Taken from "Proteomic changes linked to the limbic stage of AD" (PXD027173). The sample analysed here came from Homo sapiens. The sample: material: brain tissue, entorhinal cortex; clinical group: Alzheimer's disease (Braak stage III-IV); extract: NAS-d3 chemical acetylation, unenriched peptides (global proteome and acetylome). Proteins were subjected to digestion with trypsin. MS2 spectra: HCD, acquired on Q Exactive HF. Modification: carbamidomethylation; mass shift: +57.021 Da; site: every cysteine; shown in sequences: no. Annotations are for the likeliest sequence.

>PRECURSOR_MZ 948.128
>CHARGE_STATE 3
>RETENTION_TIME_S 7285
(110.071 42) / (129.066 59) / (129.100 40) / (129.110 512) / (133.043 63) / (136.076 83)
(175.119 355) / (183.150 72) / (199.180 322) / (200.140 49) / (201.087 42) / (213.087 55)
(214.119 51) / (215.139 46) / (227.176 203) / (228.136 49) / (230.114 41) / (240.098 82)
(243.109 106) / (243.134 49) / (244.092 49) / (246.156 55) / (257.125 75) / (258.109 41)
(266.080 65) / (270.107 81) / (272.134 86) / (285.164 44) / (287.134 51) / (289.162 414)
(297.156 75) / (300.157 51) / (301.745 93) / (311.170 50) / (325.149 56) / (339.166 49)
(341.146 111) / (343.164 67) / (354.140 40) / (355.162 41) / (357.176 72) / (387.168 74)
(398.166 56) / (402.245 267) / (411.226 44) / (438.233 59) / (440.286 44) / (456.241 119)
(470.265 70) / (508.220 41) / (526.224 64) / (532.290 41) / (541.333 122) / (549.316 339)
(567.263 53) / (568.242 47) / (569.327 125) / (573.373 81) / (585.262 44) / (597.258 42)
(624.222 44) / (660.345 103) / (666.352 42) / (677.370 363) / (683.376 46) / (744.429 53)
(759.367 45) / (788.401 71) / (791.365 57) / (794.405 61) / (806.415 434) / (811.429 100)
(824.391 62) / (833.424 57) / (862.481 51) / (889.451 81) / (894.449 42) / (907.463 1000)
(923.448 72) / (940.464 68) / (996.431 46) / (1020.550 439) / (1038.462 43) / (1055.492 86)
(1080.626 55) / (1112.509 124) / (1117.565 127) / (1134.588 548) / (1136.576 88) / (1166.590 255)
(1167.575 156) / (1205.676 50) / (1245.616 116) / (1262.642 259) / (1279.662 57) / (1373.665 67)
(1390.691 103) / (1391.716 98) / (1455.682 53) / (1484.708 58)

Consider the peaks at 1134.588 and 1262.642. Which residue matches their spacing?
Between the peaks lies a gap of 128.054, matching glutamine (Q), for which the residue mass is 128.059.

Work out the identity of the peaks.
175.12 (y1 +R), 289.16 (y2 +N), 402.25 (y3 +L), 549.32 (y4 +F), 677.37 (y5 +Q), 806.42 (y6 +E), 907.46 (y7 +T), 1020.55 (y8 +L), 1134.59 (y9 +N), 1262.64 (y10 +Q), 1390.69 (y11 +Q), 894.45 (y15^2+), 227.18 (b2 +LL), 470.27 (b5 +EGG), 569.33 (b6 +V), 683.38 (b7 +N), 811.43 (b8 +Q), 940.46 (b9 +E), 1055.49 (b10 +D), 1112.51 (b11 +G), 272.13 (y2-NH3), 532.29 (y4-NH3), 660.35 (y5-NH3), 788.40 (y6-H2O), 889.45 (y7-H2O), 1117.57 (y9-NH3), 1245.62 (y10-NH3), 1373.67 (y11-NH3), 666.35 (b7-NH3), 794.41 (b8-NH3), 923.45 (b9-NH3), 1038.46 (b10-NH3), 199.18 (a2), 541.33 (a6), 200.14 (int NL-CO), 213.09 (int PD), 214.12 (int VN), 215.14 (int LT), 228.14 (int NL), 230.11 (int QE-CO), 240.10 (int QE-H2O), 243.11 (int NQ), 243.13 (int LE), 244.09 (int DQ), 257.13 (int QQ), 258.11 (int QE), 270.11 (int DGP), 300.16 (int LEG), 341.15 (int PDQ), 343.16 (int EGGV), 357.18 (int LEGG), 398.17 (int GPDQ), 597.26 (int PDQQQ)

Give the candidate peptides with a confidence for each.
LLEGGVNQEDGPDQQQNLTEQFLNR
Match confidence: secure, 99%
Also possible: none in contention

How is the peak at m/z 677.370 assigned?
At m/z 677.370: y5, corresponding to the last 5 residues (QFLNR), charge 1+.